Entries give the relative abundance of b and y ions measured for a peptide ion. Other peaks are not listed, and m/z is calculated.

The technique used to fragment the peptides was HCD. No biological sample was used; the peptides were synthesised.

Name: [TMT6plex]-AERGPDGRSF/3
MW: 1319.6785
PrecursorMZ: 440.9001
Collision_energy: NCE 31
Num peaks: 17
166.086 80 y1
253.118 60 y2
293.679 180 b3^2
301.207 60 b1
322.190 50 b4^2
339.664 100 y6^2
368.175 20 y7^2
370.716 20 b5^2
428.230 999 b6^2
430.250 150 b2
446.225 60 y8^2
456.740 60 b7^2
466.241 649 y4
510.746 40 y9^2
581.268 240 y5
678.321 120 y6
735.342 120 y7

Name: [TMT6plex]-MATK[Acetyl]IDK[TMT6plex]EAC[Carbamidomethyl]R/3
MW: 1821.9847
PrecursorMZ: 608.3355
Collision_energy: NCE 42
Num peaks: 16
175.119 999 y1
335.150 130 y2
361.211 370 b1
406.187 400 y3
432.248 340 b2
446.747 689 y5^2
533.295 280 b3
644.889 140 b7^2
696.379 110 y9^2
703.401 390 b4
709.410 130 b8^2
731.898 160 y10^2
816.485 110 b5
824.944 160 b10^2
892.487 100 y5
931.512 320 b6

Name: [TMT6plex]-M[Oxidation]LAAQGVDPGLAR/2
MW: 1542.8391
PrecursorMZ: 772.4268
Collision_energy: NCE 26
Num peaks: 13
175.119 28 y1
377.206 28 b1
490.290 14 b2
513.314 999 y5
561.327 28 b3
632.364 14 b4
760.422 14 b5
784.431 14 y8
916.512 14 b7
983.527 14 y10
1031.539 408 b8
1054.564 14 y11
1167.648 14 y12

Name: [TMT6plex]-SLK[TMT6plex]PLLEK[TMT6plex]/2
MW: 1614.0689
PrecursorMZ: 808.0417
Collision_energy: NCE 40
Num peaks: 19
317.202 350 b1
376.276 589 y1
430.286 310 b2
499.344 60 b5^2
505.318 250 y2
555.886 30 b6^2
593.402 70 y6^2
618.402 190 y3
620.407 40 b7^2
649.944 70 y7^2
731.486 80 y4
787.544 759 b3
828.539 999 y5
884.597 70 b4
997.681 140 b5
1110.765 130 b6
1185.797 80 y6
1239.808 150 b7
1298.881 40 y7

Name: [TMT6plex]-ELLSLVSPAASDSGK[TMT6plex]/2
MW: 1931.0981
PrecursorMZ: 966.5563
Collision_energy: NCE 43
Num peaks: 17
359.213 999 b1
376.276 150 y1
433.297 150 y2
472.297 689 b2
520.329 390 y3
585.381 420 b3
635.356 70 y4
672.413 549 b4
722.388 90 y5
785.497 160 b5
793.425 70 y6
864.462 30 y7
884.565 70 b6
961.515 120 y8
971.597 30 b7
1048.547 70 y9
1147.616 20 y10

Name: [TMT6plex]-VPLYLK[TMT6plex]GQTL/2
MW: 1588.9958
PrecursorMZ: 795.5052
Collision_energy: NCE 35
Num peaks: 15
329.239 999 b1
426.291 30 b2
539.375 50 b3
586.894 60 b6^2
615.405 30 b7^2
631.390 80 y9^2
679.434 110 b8^2
702.439 70 b4
729.958 50 b9^2
775.488 150 y5
815.523 40 b5
888.572 110 y6
1051.635 110 y7
1164.719 50 y8
1261.772 789 y9

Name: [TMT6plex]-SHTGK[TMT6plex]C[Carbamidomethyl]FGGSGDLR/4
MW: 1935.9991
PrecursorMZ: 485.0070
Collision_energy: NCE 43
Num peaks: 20
175.119 480 y1
227.634 220 b2^2
278.158 110 b3^2
288.203 999 y2
306.669 90 b4^2
317.202 220 b1
323.868 130 b5^3
377.211 80 b6^3
403.230 30 y3
445.241 10 b8^3
454.261 300 b2
460.251 70 y4
485.298 310 b5^2
565.313 50 b6^2
604.305 90 y6
612.330 20 b4
661.326 220 y7
691.856 40 y11^2
808.395 50 y8
968.425 20 y9

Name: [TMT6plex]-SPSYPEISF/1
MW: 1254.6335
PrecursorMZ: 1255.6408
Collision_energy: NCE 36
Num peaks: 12
253.118 80 y2
317.202 929 b1
366.202 30 y3
414.255 50 b2
501.287 999 b3
592.298 130 y5
664.350 649 b4
761.403 50 b5
890.446 490 b6
939.446 20 y8
1003.530 80 b7
1090.562 30 b8

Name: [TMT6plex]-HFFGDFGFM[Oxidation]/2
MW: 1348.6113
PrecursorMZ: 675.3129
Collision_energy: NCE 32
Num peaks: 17
166.053 999 y1
313.122 370 y2
359.697 40 b4^2
367.229 260 b1
370.143 90 y3
417.211 360 b5^2
490.745 100 b6^2
514.298 290 b2
517.212 60 y4
519.256 480 b7^2
592.790 10 b8^2
661.366 200 b3
718.387 90 b4
833.414 859 b5
980.483 250 b6
1037.504 709 b7
1184.573 170 b8

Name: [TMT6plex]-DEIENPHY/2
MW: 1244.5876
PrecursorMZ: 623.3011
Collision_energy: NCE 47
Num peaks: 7
319.140 150 y2
345.197 270 b1
416.193 30 y3
474.240 999 b2
587.324 559 b3
716.366 789 b4
830.409 350 b5

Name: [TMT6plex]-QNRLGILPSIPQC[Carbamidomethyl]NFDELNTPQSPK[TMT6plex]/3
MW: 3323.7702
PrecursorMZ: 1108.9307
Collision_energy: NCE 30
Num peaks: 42
358.229 30 b1
376.276 70 y1
393.240 160 y5^2
443.763 30 y6^2
456.285 20 b6^2
473.328 480 y2
512.827 90 b7^2
560.361 230 y3
561.353 90 b8^2
604.869 130 b9^2
628.373 30 b3
661.411 310 b10^2
688.419 60 y4
709.938 40 b11^2
741.457 30 b4
773.967 60 b12^2
785.472 999 y5
853.982 40 b13^2
886.520 220 y6
911.004 80 b14^2
984.538 70 b15^2
1000.562 280 y7
1002.488 310 y15^2
1024.646 290 b7
1042.051 280 b16^2
1106.573 200 b17^2
1113.646 120 y8
1151.073 80 y18^2
1163.115 150 b18^2
1207.615 30 y19^2
1208.731 70 b9
1220.136 200 b19^2
1242.689 150 y9
1270.660 240 b20^2
1321.815 480 b10
1357.716 70 y10
1383.216 20 b22^2
1426.732 40 b23^2
1427.260 50 y23^2
1504.785 20 y11
1546.927 20 b12
1618.827 20 y12

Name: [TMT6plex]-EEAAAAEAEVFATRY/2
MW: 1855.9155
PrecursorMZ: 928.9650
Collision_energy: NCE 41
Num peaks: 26
182.081 10 y1
338.182 140 y2
359.213 919 b1
439.230 100 y3
488.255 999 b2
510.267 110 y4
559.292 619 b3
630.330 639 b4
657.336 90 y5
701.367 659 b5
756.404 230 y6
772.404 460 b6
838.428 20 b14^2
885.446 20 y7
901.446 360 b7
956.484 180 y8
972.484 200 b8
1085.526 40 y9
1101.526 270 b9
1156.563 70 y10
1200.595 50 b10
1227.600 70 y11
1298.638 50 y12
1347.663 10 b11
1369.675 60 y13
1498.717 30 y14